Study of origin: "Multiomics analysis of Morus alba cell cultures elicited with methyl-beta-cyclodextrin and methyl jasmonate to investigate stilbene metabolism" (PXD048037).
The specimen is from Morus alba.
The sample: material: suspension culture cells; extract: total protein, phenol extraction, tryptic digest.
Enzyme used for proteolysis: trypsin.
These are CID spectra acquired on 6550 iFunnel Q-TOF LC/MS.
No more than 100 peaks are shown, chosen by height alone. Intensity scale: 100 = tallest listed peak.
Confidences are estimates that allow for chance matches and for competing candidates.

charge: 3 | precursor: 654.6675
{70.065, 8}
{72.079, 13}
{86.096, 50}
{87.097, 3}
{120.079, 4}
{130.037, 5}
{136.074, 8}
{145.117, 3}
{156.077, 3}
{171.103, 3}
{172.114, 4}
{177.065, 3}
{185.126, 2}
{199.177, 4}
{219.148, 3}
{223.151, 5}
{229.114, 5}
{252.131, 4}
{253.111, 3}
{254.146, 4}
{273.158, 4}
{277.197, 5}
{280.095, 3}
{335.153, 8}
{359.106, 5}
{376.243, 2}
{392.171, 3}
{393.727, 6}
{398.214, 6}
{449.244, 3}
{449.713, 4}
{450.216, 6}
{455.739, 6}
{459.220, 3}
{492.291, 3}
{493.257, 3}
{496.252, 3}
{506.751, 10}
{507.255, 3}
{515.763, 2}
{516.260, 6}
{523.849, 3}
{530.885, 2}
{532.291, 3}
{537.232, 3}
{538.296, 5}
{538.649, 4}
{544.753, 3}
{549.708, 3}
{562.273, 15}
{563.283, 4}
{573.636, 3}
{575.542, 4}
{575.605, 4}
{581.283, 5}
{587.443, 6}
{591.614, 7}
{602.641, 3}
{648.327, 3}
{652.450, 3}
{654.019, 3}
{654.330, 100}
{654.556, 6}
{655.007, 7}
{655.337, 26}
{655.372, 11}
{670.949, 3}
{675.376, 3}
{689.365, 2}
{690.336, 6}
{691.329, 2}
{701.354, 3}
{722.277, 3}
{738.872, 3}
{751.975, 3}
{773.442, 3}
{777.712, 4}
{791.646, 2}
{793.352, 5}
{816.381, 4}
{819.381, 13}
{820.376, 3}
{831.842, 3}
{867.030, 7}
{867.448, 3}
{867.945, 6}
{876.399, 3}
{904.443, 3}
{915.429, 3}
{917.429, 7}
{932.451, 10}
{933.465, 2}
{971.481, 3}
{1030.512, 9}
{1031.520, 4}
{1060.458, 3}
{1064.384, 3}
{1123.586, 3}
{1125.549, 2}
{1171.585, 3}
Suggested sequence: HLSSLYDTLLEQNLC(+57.02)R
Match probability: 0.99
Modified residues: carbamidomethylation on C15 | Formula: C84H136N24O28S | Matched intensity: 29% | Backbone bonds with an ion: 9 of 15 | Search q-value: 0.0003 | Protein match: 26S proteasome non-ATPase regulatory subunit 11 (L484_020511, W9SB87) | Protein positions: 324-339 | Observed mass: 1960.981 Da | Order taken from the database: H1-L5, N13-L14, C15-R16
Marked peaks:
  86.10 imm(L/I)
  136.07 imm(Y)
  223.15 a2
  335.15 y2
  450.22 b8-H2O++
  459.22 b8++
  506.75 b9-H2O++
  507.26 b9-H2O++ iso1
  515.76 b9++
  538.30 b5
  562.27 y4
  690.34 y5
  701.35 b6
  816.38 b7
  819.38 y6
  904.44 y15-NH3++
  915.43 y7-NH3
  917.43 b8
  932.45 y7
  1030.51 b9
  1031.52 b9 iso1